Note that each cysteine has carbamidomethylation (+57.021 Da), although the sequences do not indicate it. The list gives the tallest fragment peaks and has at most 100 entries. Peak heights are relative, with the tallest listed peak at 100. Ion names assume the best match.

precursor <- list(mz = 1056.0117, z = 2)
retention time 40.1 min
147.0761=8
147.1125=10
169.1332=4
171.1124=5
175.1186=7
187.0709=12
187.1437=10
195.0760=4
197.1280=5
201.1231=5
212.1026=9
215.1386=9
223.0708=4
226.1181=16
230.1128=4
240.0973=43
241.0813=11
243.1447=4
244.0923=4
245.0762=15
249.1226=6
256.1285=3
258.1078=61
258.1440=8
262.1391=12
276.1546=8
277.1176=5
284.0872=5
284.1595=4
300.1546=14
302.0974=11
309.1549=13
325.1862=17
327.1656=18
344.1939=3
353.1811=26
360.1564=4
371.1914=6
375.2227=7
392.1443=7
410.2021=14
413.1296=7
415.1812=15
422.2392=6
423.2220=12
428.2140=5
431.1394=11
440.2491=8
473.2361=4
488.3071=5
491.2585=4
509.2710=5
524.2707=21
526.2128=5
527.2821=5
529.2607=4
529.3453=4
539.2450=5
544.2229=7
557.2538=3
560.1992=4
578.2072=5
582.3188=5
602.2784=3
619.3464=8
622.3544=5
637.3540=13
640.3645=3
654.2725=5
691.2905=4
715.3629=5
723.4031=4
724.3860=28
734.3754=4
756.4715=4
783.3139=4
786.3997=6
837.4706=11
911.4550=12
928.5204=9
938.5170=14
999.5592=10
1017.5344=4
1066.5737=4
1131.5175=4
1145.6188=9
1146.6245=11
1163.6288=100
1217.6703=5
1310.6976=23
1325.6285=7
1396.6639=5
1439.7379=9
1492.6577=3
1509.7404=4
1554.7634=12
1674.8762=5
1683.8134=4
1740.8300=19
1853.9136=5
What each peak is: y10 at 1163.6288, b2 at 258.1078, b2-H2O at 240.0973, y6 at 724.3860, b3-H2O at 353.1811, y11 at 1310.6976, y4 at 524.2707, y15 at 1740.8300, int. PQT at 327.1656, int. PQ at 226.1181, int. IGED at 415.1812, int. ED at 245.0762, y8 at 938.5170, int. IGE at 300.1546, b4-H2O at 410.2021, y5 at 637.3540, int. PQT-H2O at 309.1549, y3 at 423.2220, int. GE at 187.0709, y13 at 1554.7634, y7 at 837.4706, y10-H2O isotope at 1146.6245, int. GED at 302.0974, b2-NH3 at 241.0813, int. GEDE at 431.1394, y1 at 147.1125, int. TL-CO at 187.1437, y12 at 1439.7379, y10-H2O at 1145.6188, int. TL at 215.1386, y5-H2O at 619.3464, y2 at 276.1546, int. PQTL at 440.2491, y2-H2O at 258.1440, int. DEF at 392.1443, b3 at 371.1914, int. TF at 249.1226, int. EF at 277.1176, int. PQTLS at 527.2821, int. GED-H2O at 284.0872, int. IG at 171.1124, b5-H2O at 539.2450, int. LS at 201.1231, y10^2+ at 582.3188, b6-H2O at 654.2725, b4 at 428.2140, int. TL-H2O at 197.1280, y16 at 1853.9136, y9 at 1066.5737, b7-H2O at 783.3139, a2 at 230.1128, a5 at 529.2607, y14 at 1683.8134, b5 at 557.2538, int. PQTLSL at 640.3645
Best candidate: EQIGEDEFPQTLSLTFEK
Confidence: 0.99
Modifications: none
Chemical formula: C94H143N21O34
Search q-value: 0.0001
Source protein: Bifunctional purine biosynthesis protein PurH (purH, A3DEU9)
Protein positions: 192-209
Organism: Acetivibrio thermocellus
Precursor neutral mass: 2110.009 Da

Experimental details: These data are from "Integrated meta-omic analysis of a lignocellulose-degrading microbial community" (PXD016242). Sample conditions: organism: SEM1b microbial consortium (Ruminiclostridium thermocellum, Coprothermobacter proteolyticus, Methanothermobacter thermautotrophicus and others); material: cells from culture; medium: spruce cellulose medium; time: 18 h. Proteolysis: trypsin. Acquisition details: instrument Q Exactive, fragmentation HCD.